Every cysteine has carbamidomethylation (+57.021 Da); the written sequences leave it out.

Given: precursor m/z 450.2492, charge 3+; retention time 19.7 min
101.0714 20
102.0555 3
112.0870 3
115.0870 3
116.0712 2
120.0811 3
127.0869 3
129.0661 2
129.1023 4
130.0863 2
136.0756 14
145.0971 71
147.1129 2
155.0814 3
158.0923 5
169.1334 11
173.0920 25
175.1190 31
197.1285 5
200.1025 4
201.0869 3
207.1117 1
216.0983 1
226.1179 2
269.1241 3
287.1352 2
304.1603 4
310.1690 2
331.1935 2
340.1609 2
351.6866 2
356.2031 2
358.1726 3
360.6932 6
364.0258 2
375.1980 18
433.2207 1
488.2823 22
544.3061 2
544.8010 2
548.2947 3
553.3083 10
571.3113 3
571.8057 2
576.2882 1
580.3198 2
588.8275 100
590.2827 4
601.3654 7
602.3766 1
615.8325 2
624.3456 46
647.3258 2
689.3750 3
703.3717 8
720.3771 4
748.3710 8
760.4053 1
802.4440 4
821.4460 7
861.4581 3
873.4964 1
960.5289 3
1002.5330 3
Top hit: TAAQRGYILAER (prob. 0.99)
Modified residues: none; Molecular formula: C58H97N19O18; Source protein: Soluble lytic murein transglycosylase SdpA (sdpA, A0A0H3C7P1); Protein positions: 500-511; Measured neutral mass: 1347.726 Da
Fragment assignments:
175.1190 y1
304.1603 y2
375.1980 y3
488.2823 y4
601.3654 y5
821.4460 y7
553.3083 y9 2+
588.8275 y10 2+
624.3456 y11 2+
173.0920 b2
748.3710 b7
861.4581 b8
158.0923 y1-NH3
287.1352 y2-NH3
358.1726 y3-NH3
960.5289 y8-NH3
544.3061 y9-H2O 2+
544.8010 y9-NH3 2+
580.3198 y10-NH3 2+
615.8325 y11-NH3 2+
155.0814 b2-H2O
226.1179 b3-H2O
145.0971 a2
720.3771 a7
200.1025 int AQ
201.0869 int AE
356.2031 int AQR
101.0714 imm Q
102.0555 imm E
112.0870 imm R-NH3
136.0756 imm Y

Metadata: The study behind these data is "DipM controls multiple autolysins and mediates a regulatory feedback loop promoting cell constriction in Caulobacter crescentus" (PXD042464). Organism(s): Caulobacter vibrioides. The digesting enzyme was trypsin. Mass spectrometer: Q Exactive Plus. Fragmentation method: HCD.